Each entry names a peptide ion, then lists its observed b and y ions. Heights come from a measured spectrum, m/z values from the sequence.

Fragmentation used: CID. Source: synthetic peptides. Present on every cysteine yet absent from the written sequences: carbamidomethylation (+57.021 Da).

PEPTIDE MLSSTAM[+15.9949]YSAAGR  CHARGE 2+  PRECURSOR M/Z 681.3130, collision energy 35
{1117.494, 1.000} y11
{559.251, 0.973} y11^2
{842.383, 0.814} y8
{771.345, 0.509} y7
{624.310, 0.477} y6
{1030.462, 0.447} y10
{461.247, 0.442} y5
{943.430, 0.374} y9
{1130.486, 0.258} b11
{374.215, 0.256} y4
{615.793, 0.251} y12^2
{245.132, 0.213} b2
{303.178, 0.198} y3
{332.164, 0.178} b3
{901.379, 0.163} b8
{232.140, 0.157} y2
{1059.448, 0.118} b10
{988.411, 0.105} b9
{520.244, 0.103} b5
{738.316, 0.096} b7
{472.219, 0.083} y9^2
{591.281, 0.071} b6
{515.735, 0.061} y10^2
{1187.507, 0.043} b12
{419.196, 0.029} b4
{1230.578, 0.026} y12
{386.176, 0.018} y7^2
{421.695, 0.004} y8^2
{312.659, 0.003} y6^2

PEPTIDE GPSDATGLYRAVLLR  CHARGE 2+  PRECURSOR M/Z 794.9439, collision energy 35
{616.877, 1.000} y11^2
{1414.769, 0.125} b14
{571.393, 0.053} y5
{766.433, 0.049} y14^2
{674.391, 0.047} y12^2
{1018.495, 0.043} b10
{1301.685, 0.039} b13
{1188.601, 0.037} b12
{717.907, 0.035} y13^2
{581.359, 0.031} y10^2
{401.287, 0.020} y3
{707.888, 0.019} b14^2
{530.835, 0.019} y9^2
{1089.532, 0.015} b11
{500.355, 0.015} y4
{357.140, 0.015} b4
{699.331, 0.014} b8
{1161.710, 0.013} y10
{862.394, 0.012} b9
{586.247, 0.011} b7
{288.203, 0.010} y2
{651.346, 0.010} b13^2
{1060.663, 0.009} y9
{1347.774, 0.009} y12
{545.270, 0.009} b11^2
{1003.641, 0.009} y8
{890.557, 0.008} y7
{727.494, 0.007} y6
{1232.747, 0.005} y11
{529.225, 0.005} b6
{502.324, 0.004} y8^2
{242.114, 0.003} b3
{428.178, 0.003} b5
{1434.806, 0.001} y13

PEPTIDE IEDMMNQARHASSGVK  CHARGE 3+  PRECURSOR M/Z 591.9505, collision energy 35
{766.359, 1.000} y14^2
{830.880, 0.305} y15^2
{708.845, 0.130} y13^2
{643.325, 0.114} y12^2
{243.134, 0.055} b2
{814.369, 0.051} b15^2
{577.805, 0.045} y11^2
{358.161, 0.032} b3
{548.304, 0.021} y6
{764.835, 0.014} b14^2
{649.292, 0.013} b11^2
{520.783, 0.013} y10^2
{456.754, 0.012} y9^2
{685.363, 0.012} y7
{613.774, 0.010} b10^2
{734.285, 0.009} b6
{421.236, 0.009} y8^2
{477.267, 0.009} y5
{489.201, 0.008} b4
{545.244, 0.006} b9^2
{620.242, 0.005} b5
{343.185, 0.003} y7^2
{736.324, 0.003} b13^2
{390.235, 0.003} y4
{862.343, 0.003} b7
{246.181, 0.002} y2
{933.380, 0.002} b8
{1089.482, 0.001} b9
{692.808, 0.001} b12^2
{912.501, 0.001} y9
{841.464, 0.001} y8
{303.203, 0.001} y3
{239.137, 0.001} y5^2
{1040.560, 0.001} y10

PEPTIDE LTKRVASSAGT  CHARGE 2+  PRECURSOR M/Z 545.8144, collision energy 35
{486.285, 1.000} b10^2
{457.775, 0.770} b9^2
{669.441, 0.302} b6
{438.749, 0.172} y9^2
{914.542, 0.159} b9
{748.395, 0.151} y8
{489.272, 0.144} y10^2
{971.563, 0.139} b10
{422.188, 0.122} y5
{422.256, 0.122} b8^2
{499.335, 0.121} b4
{598.404, 0.096} b5
{876.490, 0.092} y9
{843.505, 0.063} b8
{756.473, 0.062} b7
{378.740, 0.058} b7^2
{493.225, 0.037} y6
{335.156, 0.037} y4
{335.224, 0.037} b6^2
{215.139, 0.032} b2
{177.087, 0.024} y2
{343.234, 0.023} b3
{977.537, 0.021} y10
{592.294, 0.016} y7
{248.124, 0.015} y3

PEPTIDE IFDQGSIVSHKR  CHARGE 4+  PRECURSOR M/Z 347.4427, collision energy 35
{370.232, 1.000} y6^2
{413.748, 0.599} y7^2
{313.690, 0.262} y5^2
{442.259, 0.259} y8^2
{261.160, 0.116} b2
{425.226, 0.107} y11^3
{295.175, 0.104} y8^3
{376.187, 0.094} b3
{376.204, 0.094} y10^3
{276.168, 0.083} y7^3
{504.245, 0.052} b4
{264.156, 0.037} y4^2
{561.267, 0.036} b5
{247.157, 0.035} y6^3
{175.119, 0.035} y1
{303.214, 0.024} y2
{337.861, 0.022} y9^3
{648.299, 0.018} b6
{404.884, 0.015} b11^3
{527.305, 0.012} y4
{220.640, 0.007} y3^2
{506.288, 0.006} y9^2
{209.463, 0.005} y5^3
{440.273, 0.004} y3
{626.373, 0.003} y5
{176.440, 0.003} y4^3
{147.429, 0.001} y3^3

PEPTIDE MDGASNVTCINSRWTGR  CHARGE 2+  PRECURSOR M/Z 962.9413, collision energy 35
{519.267, 1.000} y4
{675.341, 0.955} y11^2
{675.369, 0.955} y5
{776.324, 0.692} b8
{936.355, 0.683} b9
{811.397, 0.494} y14^2
{897.421, 0.374} y16^2
{876.443, 0.326} y7
{762.401, 0.282} y6
{1406.615, 0.281} b13
{625.807, 0.257} y10^2
{333.188, 0.245} y3
{495.267, 0.230} y8^2
{775.878, 0.215} y13^2
{576.208, 0.206} b6
{575.283, 0.167} y9^2
{304.096, 0.149} b3
{1049.439, 0.146} b10
{1149.558, 0.125} y9
{375.133, 0.100} b4
{1250.514, 0.099} b12
{1250.606, 0.099} y10
{847.375, 0.089} b15^2
{989.528, 0.084} y8
{1163.482, 0.074} b11
{1693.742, 0.068} b15
{462.165, 0.054} b5
{1678.808, 0.040} y15
{1750.764, 0.032} b16
{1349.674, 0.017} y11
{1550.749, 0.015} y13
{1621.786, 0.008} y14
{1463.717, 0.008} y12

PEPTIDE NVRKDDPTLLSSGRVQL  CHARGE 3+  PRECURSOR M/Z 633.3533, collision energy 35
{746.416, 1.000} y7
{576.822, 0.885} b10^2
{520.280, 0.659} b9^2
{728.369, 0.554} b6
{859.500, 0.466} y8
{585.846, 0.437} y11^2
{659.383, 0.406} y6
{883.979, 0.401} b16^2
{620.338, 0.333} b11^2
{572.352, 0.329} y5
{498.315, 0.288} b4
{613.342, 0.276} b5
{819.950, 0.228} b15^2
{463.738, 0.188} b8^2
{770.416, 0.166} b14^2
{663.854, 0.158} b12^2
{537.319, 0.148} y10^2
{972.584, 0.126} y9
{364.688, 0.121} b6^2
{1039.553, 0.102} b9
{892.505, 0.088} y16^2
{413.214, 0.075} b7^2
{825.421, 0.069} b7
{1170.684, 0.066} y11
{515.330, 0.062} y4
{692.365, 0.047} b13^2
{764.920, 0.045} y14^2
{1152.637, 0.044} b10
{359.229, 0.043} y3
{700.873, 0.038} y13^2
{430.253, 0.038} y8^2
{926.469, 0.036} b8
{214.119, 0.032} b2
{370.220, 0.027} b3
{260.160, 0.024} y2
{643.359, 0.022} y12^2
{307.174, 0.018} b5^2
{330.195, 0.016} y6^2
{258.169, 0.016} y4^2
{1073.631, 0.012} y10
{249.661, 0.005} b4^2
{1326.701, 0.002} b12
{1239.669, 0.002} b11
{1400.738, 0.001} y13

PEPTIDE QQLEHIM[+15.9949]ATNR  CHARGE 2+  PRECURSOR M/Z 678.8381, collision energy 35
{550.779, 1.000} y9^2
{858.425, 0.177} y7
{608.282, 0.150} y5
{636.310, 0.147} b5
{429.716, 0.134} y7^2
{1068.514, 0.078} b9
{987.468, 0.078} y8
{390.210, 0.071} y3
{1100.552, 0.066} y9
{499.251, 0.063} b4
{370.208, 0.062} b3
{461.247, 0.052} y4
{749.394, 0.045} b6
{534.761, 0.037} b9^2
{375.201, 0.029} b6^2
{304.645, 0.028} y5^2
{494.237, 0.023} y8^2
{318.659, 0.019} b5^2
{896.429, 0.018} b7
{1182.557, 0.017} b10
{721.366, 0.016} y6
{289.162, 0.016} y2
{448.718, 0.012} b7^2

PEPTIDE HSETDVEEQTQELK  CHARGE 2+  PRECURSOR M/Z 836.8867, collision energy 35
{1004.490, 1.000} y8
{1103.558, 0.959} y9
{1448.675, 0.716} y12
{1535.707, 0.600} y13
{1319.633, 0.589} y11
{570.215, 0.571} b5
{875.447, 0.544} y7
{669.284, 0.519} b6
{1218.585, 0.439} y10
{1413.576, 0.432} b12
{798.326, 0.425} b7
{1055.428, 0.398} b9
{927.369, 0.357} b8
{618.346, 0.332} y5
{746.404, 0.319} y6
{1526.661, 0.318} b13
{552.283, 0.267} y9^2
{1284.534, 0.211} b11
{707.292, 0.192} b12^2
{1156.475, 0.158} b10
{354.141, 0.113} b3
{517.298, 0.093} y4
{260.197, 0.080} y2
{455.188, 0.073} b4
{389.239, 0.073} y3
{578.741, 0.061} b10^2
{768.357, 0.041} y13^2
{763.834, 0.038} b13^2
{528.217, 0.022} b9^2
{642.771, 0.022} b11^2
{660.320, 0.015} y11^2
{609.796, 0.015} y10^2
{502.748, 0.014} y8^2
{438.227, 0.013} y7^2
{464.188, 0.006} b8^2
{399.667, 0.004} b7^2

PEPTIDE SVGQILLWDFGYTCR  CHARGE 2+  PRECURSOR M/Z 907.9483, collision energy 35
{1104.457, 1.000} y8
{918.377, 0.614} y7
{1217.541, 0.466} y9
{1330.625, 0.425} y10
{803.350, 0.336} y6
{656.282, 0.325} y5
{599.261, 0.253} y4
{711.440, 0.163} b7
{1012.546, 0.155} b9
{436.197, 0.153} y3
{897.519, 0.146} b8
{1159.615, 0.136} b10
{1379.699, 0.132} b12
{1216.636, 0.129} b11
{1443.709, 0.121} y11
{814.898, 0.117} y13^2
{598.356, 0.074} b6
{485.272, 0.070} b5
{335.150, 0.034} y2
{1480.747, 0.031} b13
{786.387, 0.025} y12^2
{1628.789, 0.023} y13
{372.188, 0.021} b4
{1640.778, 0.021} b14
{665.816, 0.020} y10^2
{722.358, 0.015} y11^2
{1571.767, 0.009} y12
{609.274, 0.003} y9^2
{459.692, 0.003} y7^2

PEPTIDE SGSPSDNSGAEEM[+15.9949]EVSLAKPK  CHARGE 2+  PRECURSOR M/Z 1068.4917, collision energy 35
{952.949, 1.000} y18^2
{803.393, 0.769} y15^2
{1605.779, 0.321} y15
{742.482, 0.291} y7
{1018.560, 0.260} y9
{1404.704, 0.182} y13
{1347.682, 0.174} y12
{1493.570, 0.167} b15
{1491.736, 0.158} y14
{1276.645, 0.153} y11
{871.525, 0.116} y8
{443.298, 0.114} y4
{1764.723, 0.113} b18
{645.247, 0.110} b7
{1147.603, 0.103} y10
{1693.686, 0.101} b17
{531.205, 0.090} b6
{1720.806, 0.087} y16
{789.301, 0.084} b9
{996.465, 0.081} y19^2
{643.414, 0.063} y6
{989.381, 0.042} b11
{1024.976, 0.038} y20^2
{372.261, 0.035} y3
{732.279, 0.033} b8
{638.826, 0.025} y11^2
{904.423, 0.022} y17^2
{1892.818, 0.019} b19

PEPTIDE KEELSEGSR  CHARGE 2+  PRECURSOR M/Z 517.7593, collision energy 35
{648.331, 1.000} y6
{535.247, 0.965} y5
{500.271, 0.659} b4
{777.374, 0.445} y7
{319.172, 0.293} y3
{387.187, 0.283} b3
{448.215, 0.256} y4
{453.712, 0.194} y8^2
{175.119, 0.135} y1
{587.304, 0.135} b5
{430.703, 0.119} b8^2
{258.145, 0.109} b2
{716.346, 0.089} b6
{389.190, 0.051} y7^2
{860.400, 0.047} b8
{268.127, 0.033} y5^2
{773.368, 0.032} b7
{358.677, 0.025} b6^2
{906.416, 0.025} y8
{262.151, 0.022} y2
{294.155, 0.010} b5^2

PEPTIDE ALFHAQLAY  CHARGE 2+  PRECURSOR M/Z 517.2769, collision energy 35
{852.473, 1.000} b8
{426.740, 0.522} b8^2
{182.081, 0.402} y1
{781.436, 0.283} b7
{253.118, 0.163} y2
{668.352, 0.139} b6
{366.202, 0.075} y3
{494.261, 0.051} y4
{849.425, 0.044} y7
{391.221, 0.042} b7^2
{185.128, 0.028} b2
{469.256, 0.017} b4
{540.293, 0.010} b5
{565.298, 0.009} y5
{702.357, 0.007} y6
{425.216, 0.004} y7^2
{332.197, 0.003} b3
{481.758, 0.002} y8^2
{334.679, 0.002} b6^2
{235.132, 0.001} b4^2

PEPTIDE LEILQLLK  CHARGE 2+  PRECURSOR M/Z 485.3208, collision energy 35
{727.508, 1.000} y6
{243.134, 0.453} b2
{614.424, 0.258} y5
{356.218, 0.099} b3
{501.340, 0.097} y4
{823.529, 0.094} b7
{856.550, 0.057} y7
{710.445, 0.046} b6
{373.281, 0.042} y3
{469.302, 0.041} b4
{260.197, 0.035} y2
{147.113, 0.025} y1
{597.361, 0.025} b5
{364.257, 0.021} y6^2
{428.779, 0.003} y7^2
{251.173, 0.001} y4^2